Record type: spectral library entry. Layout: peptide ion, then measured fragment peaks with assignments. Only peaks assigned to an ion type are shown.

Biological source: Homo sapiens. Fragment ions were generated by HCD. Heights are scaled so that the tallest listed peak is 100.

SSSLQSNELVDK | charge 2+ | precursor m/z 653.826
1045.540[13.0] y(9);
932.466[34.2] y(8);
915.440[60.7] y(8)-NH3;
914.454[11.3] y(8)-H2O;
804.407[100.0] y(7);
717.376[21.2] y(6);
603.334[10.9] y(5);
572.266[7.5] b(6)-H2O;
557.786[7.3] y(10)-H2O++;
474.292[28.8] y(4);
457.731[18.6] y(8)-H2O++;
444.208[16.1] int SNEL;
375.188[6.6] b(4);
361.207[34.3] y(3);
357.175[39.3] b(4)-H2O;
347.193[5.9] a(4);
331.122[10.8] int SNE;
329.181[26.4] int SLQ;
313.112[5.4] int SNE-H2O;
311.170[20.0] int SLQ-H2O;
262.139[66.3] y(2);
262.103[14.2] b(3);
244.129[6.2] y(2)-H2O;
244.092[84.5] b(3)-H2O;
243.132[3.3] int EL;
242.149[10.7] int LQ;
225.122[3.4] int EL-H2O;
216.097[10.7] int QS;
202.082[7.1] int SN;
201.123[20.2] int SL;
198.087[6.1] int QS-H2O;
175.071[16.1] b(2);
173.128[46.5] int SL-CO;
157.061[19.7] b(2)-H2O;
147.112[19.8] y(1);
147.076[15.9] a(2);
130.086[11.0] y(1)-NH3;
129.102[15.6] y(1)-H2O
Reliability: very strong, 99%